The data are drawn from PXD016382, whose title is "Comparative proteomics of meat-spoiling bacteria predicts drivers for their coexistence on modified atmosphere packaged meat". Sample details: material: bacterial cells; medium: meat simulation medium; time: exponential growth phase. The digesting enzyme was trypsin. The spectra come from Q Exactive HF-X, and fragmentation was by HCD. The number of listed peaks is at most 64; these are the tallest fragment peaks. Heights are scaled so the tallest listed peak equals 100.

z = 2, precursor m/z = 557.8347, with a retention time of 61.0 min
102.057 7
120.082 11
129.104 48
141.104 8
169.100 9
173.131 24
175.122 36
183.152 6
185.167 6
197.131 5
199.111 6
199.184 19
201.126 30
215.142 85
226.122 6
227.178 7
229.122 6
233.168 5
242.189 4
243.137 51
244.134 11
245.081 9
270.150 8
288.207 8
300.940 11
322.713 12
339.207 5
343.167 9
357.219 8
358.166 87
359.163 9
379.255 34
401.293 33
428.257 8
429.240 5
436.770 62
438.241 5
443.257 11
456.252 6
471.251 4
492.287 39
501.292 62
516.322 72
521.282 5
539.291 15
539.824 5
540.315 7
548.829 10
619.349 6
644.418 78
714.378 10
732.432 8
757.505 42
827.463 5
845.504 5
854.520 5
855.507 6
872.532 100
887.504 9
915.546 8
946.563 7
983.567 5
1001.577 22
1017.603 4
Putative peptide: LEDLKDLLR
Conf.: confident
Calculated mass: 1113.6394 Da
Mass error: +13.9 ppm
Matched intensity: 78%
Cleavages seen: 8 of 8
Cleavage: one end was not made by the enzyme
Order not shown by the fragments: none
Annotation: 102.057 -> imm E | 175.122 -> y1 | 199.184 -> internal LL-CO | 201.126 -> internal DL-CO | 215.142 -> a2 | 227.178 -> internal LL | 229.122 -> internal DL | 242.189 -> internal LK | 243.137 -> b2 | 244.134 -> internal KD | 245.081 -> internal ED | 288.207 -> y2 | 322.713 -> y5^2 | 357.219 -> internal DLK | 358.166 -> b3 | 379.255 -> y6^2 | 401.293 -> y3 | 428.257 -> y7-NH3^2 | 436.770 -> y7^2 | 443.257 -> a4 | 471.251 -> b4 | 492.287 -> y8-H2O^2 | 501.292 -> y8^2 | 516.322 -> y4 | 548.829 -> prec-H2O^2 | 644.418 -> y5 | 714.378 -> b6 | 757.505 -> y6 | 827.463 -> b7 | 854.520 -> y7-H2O | 855.507 -> y7-NH3 | 872.532 -> y7 | 983.567 -> y8-H2O | 1001.577 -> y8